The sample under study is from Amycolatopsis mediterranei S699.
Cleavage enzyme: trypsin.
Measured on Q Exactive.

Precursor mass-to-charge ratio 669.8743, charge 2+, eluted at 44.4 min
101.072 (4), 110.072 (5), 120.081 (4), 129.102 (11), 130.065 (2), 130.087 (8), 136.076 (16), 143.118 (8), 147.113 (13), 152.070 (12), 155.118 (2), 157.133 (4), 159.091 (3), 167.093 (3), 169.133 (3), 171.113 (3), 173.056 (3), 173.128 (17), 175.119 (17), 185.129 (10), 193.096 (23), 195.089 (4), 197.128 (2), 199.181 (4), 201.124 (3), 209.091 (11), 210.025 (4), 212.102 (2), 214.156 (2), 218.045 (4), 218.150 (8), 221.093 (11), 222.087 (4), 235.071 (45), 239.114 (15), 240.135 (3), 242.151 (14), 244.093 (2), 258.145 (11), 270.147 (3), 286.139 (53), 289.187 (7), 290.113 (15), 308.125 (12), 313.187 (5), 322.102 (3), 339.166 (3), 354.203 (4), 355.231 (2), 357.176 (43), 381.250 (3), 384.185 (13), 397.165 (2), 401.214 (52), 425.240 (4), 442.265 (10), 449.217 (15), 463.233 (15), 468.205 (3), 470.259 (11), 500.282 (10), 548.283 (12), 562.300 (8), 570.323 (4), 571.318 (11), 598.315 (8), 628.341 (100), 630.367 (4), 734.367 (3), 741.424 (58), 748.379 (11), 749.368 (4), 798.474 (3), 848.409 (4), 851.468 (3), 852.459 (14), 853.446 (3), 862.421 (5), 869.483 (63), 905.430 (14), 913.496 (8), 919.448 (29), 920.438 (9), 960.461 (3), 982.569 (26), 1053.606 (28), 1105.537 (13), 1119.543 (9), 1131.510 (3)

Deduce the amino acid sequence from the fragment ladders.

Precursor m/z 669.8743, charge 2+, neutral mass 1337.734 Da.

y ladder (C-terminus first), start = water + proton (19.018):
y1 175.119: +156.101 = R
y3 401.214: +226.095 = perhaps E + P (order unknown)
y4 500.282: +99.068 = V
y5 571.318: +71.036 = A
y6 628.341: +57.023 = G
y7 741.424: +113.083 = L/I
y8 869.483: +128.059 = Q
y9 982.569: +113.086 = L/I
y10 1053.606: +71.037 = A
What is left from the last y ion to MH+: 285.14 = perhaps E + R, or V + W (order unknown)

We read the b series from the N-terminus, starting from a proton (1.007):
b2 173.056: +172.049 = perhaps D + G (order unknown)
b3 286.139: +113.083 = L/I
b4 357.176: +71.037 = A
b5 470.259: +113.083 = L/I
b6 598.315: +128.056 = Q

So far the sequence reads [gap 172.049]LALQLGAV[gap 226.095]R, with masses in place of the unread parts. Read L as L or I.

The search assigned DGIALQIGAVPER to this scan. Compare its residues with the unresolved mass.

172.049: DG, 172.048 by calculation
226.095: PE, 226.095 by calculation
Peptide mass: 1337.730 Da (calculated).

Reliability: firm
Fragment annotation:
y6: 628.341
y8: 869.483
y7: 741.424
b3: 286.139
y3: 401.214
b4: 357.176
y10: 1053.606
y9: 982.569
y1: 175.119
internal LQ: 242.151
y8-17: 852.459
y3-17: 384.185
y5: 571.318
a3: 258.145
b5: 470.259
a5: 442.265
y4: 500.282
internal IA: 185.129
b6: 598.315
internal GI-28: 143.118
internal ALQ: 313.187
imm. Q: 101.072
internal IA-28: 157.133
a6: 570.323
y8-18: 851.468
internal GI: 171.113
b2: 173.056
b4-18: 339.166
internal VP-28: 169.133
internal LQI: 355.231
internal VP: 197.128
internal LQ-28: 214.156